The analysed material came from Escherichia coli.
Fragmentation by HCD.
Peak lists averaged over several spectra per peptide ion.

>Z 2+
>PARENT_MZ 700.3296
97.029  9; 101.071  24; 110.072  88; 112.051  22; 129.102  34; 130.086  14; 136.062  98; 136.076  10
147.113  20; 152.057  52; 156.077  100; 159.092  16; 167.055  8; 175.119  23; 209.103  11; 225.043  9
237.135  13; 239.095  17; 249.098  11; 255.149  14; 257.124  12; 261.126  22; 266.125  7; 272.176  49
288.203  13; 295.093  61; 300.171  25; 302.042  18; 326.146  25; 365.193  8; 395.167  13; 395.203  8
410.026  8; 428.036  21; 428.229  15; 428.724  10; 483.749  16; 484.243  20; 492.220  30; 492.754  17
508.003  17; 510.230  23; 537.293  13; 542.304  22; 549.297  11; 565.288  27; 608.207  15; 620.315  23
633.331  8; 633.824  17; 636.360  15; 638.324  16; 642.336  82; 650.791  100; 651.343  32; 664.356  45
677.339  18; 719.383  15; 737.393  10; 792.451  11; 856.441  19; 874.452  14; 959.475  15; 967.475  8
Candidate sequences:
- WLQHVKPS[Phospho]STH, 45%
- WLQHVKPSS[Phospho]TH, 45%
- WLQHVKPSST[Phospho]H, 5%
These differ only in where the modification sits.
Ion assignments (first sequence): 101.071 (imm(Q)); 110.072 (imm(H)); 156.077 (y1); 159.092 (imm(W)); 257.124 (y2); 272.176 (a2); 300.171 (b2); 326.146 (y3-H2O); 365.193 (int. QHV); 428.229 (b3); 492.220 (int. VKPS[Phospho]); 510.230 (y5-H3PO4); 537.293 (a4); 565.288 (b4); 608.207 (y5); 636.360 (a5); 638.324 (y6-H3PO4); 651.343 (precursor-H3PO4++); 664.356 (b5); 737.393 (y7-H3PO4); 792.451 (b6); 874.452 (y8-H3PO4)